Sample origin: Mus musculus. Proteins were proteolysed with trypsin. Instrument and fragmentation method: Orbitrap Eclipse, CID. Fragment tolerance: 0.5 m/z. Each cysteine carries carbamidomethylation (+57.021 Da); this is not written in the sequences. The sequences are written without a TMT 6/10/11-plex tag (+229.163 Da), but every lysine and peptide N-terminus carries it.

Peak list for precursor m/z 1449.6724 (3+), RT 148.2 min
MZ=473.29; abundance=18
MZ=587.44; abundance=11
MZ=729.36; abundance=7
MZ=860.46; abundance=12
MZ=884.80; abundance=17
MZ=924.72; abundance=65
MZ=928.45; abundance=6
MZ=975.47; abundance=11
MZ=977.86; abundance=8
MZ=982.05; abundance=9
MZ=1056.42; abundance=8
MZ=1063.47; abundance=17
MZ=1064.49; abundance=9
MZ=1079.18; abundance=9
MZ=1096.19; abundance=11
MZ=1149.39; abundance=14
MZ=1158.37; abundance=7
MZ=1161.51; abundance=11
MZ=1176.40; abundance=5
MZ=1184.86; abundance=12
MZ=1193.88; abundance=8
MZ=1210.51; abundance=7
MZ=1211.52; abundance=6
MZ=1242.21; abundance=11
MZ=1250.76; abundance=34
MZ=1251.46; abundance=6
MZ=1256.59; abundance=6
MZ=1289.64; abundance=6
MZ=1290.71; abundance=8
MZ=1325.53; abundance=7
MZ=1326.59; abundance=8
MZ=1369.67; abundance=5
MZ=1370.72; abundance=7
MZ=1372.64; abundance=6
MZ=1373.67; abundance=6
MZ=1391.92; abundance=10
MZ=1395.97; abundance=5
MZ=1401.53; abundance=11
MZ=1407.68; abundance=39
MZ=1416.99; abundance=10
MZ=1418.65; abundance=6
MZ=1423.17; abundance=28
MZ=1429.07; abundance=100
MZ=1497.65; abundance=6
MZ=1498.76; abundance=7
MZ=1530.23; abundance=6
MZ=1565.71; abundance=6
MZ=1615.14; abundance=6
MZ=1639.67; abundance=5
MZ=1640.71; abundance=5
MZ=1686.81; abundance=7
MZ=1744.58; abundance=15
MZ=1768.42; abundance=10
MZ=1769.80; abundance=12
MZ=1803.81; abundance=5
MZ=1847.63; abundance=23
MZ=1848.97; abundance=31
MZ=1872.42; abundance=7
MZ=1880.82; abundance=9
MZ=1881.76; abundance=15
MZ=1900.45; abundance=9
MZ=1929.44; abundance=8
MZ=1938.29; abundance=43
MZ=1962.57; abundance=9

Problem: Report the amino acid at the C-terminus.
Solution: K (lysine).

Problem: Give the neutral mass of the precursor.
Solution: 4345.995 Da, which is the difference m/z − 1.00728 multiplied by 3.

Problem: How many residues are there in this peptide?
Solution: It contains 33 residues.

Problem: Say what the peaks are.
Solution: {"y2 +PK": 473.29, "y3 +N": 587.44, "y5 +CI": 860.46, "y6 +D": 975.47, "y7 +W": 1161.51, "y8 +Q": 1289.64, "y10 +EM[+15.9949]": 1565.71, "y13^2+ +PGQ": 924.72, "y17^2+": 1096.19, "b6": 928.45, "b12": 1639.67, "b13^2+ +E": 884.80, "b16^2+ +MQE": 1079.18, "b19^2+ +GTA": 1193.88, "b20^2+ +N": 1250.76, "b23^2+ +PGQ": 1391.92, "b27^2+": 1686.81, "b28^2+ +D": 1744.58, "b30^2+ +CI": 1880.82, "b31^2+ +N": 1938.29, "b14-H2O": 1881.76, "b18-H2O^2+ or b18-NH3^2+": 1149.39, "b12 isotope": 1640.71}

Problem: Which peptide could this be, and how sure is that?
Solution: HDFIGEFTSTFQEMQEGTANPGQEM[+15.9949]QWDCINPK (85%); else HDFIGEFTSTFQEMQEGTANP[+15.9949]GQEMQWDCINPK (5%)
The doubt is over which residue is modified.

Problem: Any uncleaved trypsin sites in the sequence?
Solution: Missed cleavages: none.

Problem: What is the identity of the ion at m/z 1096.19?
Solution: The signal at m/z 1096.19 corresponds to y17^2+, namely the last 17 residues (GTANPGQEMQWDCINPK), charge 2+.